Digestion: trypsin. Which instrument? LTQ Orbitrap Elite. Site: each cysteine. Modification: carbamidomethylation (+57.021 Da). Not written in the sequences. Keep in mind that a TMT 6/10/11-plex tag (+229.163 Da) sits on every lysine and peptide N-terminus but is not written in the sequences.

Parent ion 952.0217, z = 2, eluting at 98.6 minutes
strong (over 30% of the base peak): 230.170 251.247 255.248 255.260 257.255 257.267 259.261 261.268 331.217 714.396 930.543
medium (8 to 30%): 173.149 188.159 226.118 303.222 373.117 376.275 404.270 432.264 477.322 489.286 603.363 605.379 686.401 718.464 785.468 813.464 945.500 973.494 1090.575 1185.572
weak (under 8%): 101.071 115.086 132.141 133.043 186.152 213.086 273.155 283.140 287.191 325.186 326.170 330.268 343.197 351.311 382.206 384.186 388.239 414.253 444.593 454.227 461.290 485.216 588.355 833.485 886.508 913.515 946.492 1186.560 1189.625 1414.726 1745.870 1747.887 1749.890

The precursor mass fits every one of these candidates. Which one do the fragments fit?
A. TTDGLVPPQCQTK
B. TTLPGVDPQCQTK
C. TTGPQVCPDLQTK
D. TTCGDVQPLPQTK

(C)

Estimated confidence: confident
Matched peaks: 101.071 Q immonium, 133.043 C(cam) immonium, 230.170 intact tag, 283.140 internal GPQ, 303.222 a_1, 325.186 internal PQV, 326.170 internal PDL, 331.217 b_1, 343.197 internal LQT, 373.117 internal CPD, 376.275 y_1, 382.206 internal GPQV, 384.186 internal TGPQ, 404.270 a_2, 414.253 b_2-H2O, 432.264 b_2, 454.227 internal PDLQ, 461.290 a_3, 477.322 y_2, 485.216 internal PQVC, 489.286 b_3, 588.355 y_3-NH3, 605.379 y_3, 686.401 a_5, 714.396 b_5, 718.464 y_4, 785.468 a_6, 813.464 b_6, 833.485 y_5, 913.515 y_6-NH3, 930.543 y_6, 945.500 a_7, 973.494 b_7, 1090.575 y_7, 1185.572 b_9